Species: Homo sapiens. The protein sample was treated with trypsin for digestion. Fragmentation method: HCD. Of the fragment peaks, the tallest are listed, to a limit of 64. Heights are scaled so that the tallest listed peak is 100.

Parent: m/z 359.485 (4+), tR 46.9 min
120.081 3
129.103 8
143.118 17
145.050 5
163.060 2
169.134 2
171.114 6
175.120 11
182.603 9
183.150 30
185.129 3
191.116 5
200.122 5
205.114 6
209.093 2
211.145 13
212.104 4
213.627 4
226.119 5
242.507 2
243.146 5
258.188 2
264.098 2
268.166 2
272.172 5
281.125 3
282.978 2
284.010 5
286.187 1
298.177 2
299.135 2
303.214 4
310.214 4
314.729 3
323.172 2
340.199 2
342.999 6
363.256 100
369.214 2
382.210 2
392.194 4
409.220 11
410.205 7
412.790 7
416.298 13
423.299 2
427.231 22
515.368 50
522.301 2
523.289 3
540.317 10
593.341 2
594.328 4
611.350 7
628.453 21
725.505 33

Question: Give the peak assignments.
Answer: {"143.118": "AV-CO internal", "171.114": "AV internal", "175.120": "y1", "183.150": "PI-CO internal", "185.129": "IA internal", "205.114": "b4-H2O^2", "211.145": "PI internal", "212.104": "NP internal", "226.119": "b2-NH3", "242.507": "y6^3", "243.146": "b2", "258.188": "y4^2", "268.166": "AVP internal", "281.125": "NPS-H2O internal", "286.187": "y2-NH3", "298.177": "PSI internal", "299.135": "NPS internal", "303.214": "y2", "310.214": "VPI internal", "314.729": "y5^2", "323.172": "b3-NH3", "340.199": "b3", "363.256": "y6^2", "369.214": "PSIA internal", "409.220": "b4-H2O", "410.205": "b4-NH3", "412.790": "y7^2", "416.298": "y3", "423.299": "PIVL internal", "427.231": "b4", "515.368": "y4", "522.301": "b5-H2O", "523.289": "b5-NH3", "540.317": "b5", "593.341": "b6-H2O", "594.328": "b6-NH3", "611.350": "b6", "628.453": "y5", "725.505": "y6"}

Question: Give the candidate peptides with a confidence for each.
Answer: KNPSIAVPIVLKR
Match confidence: confident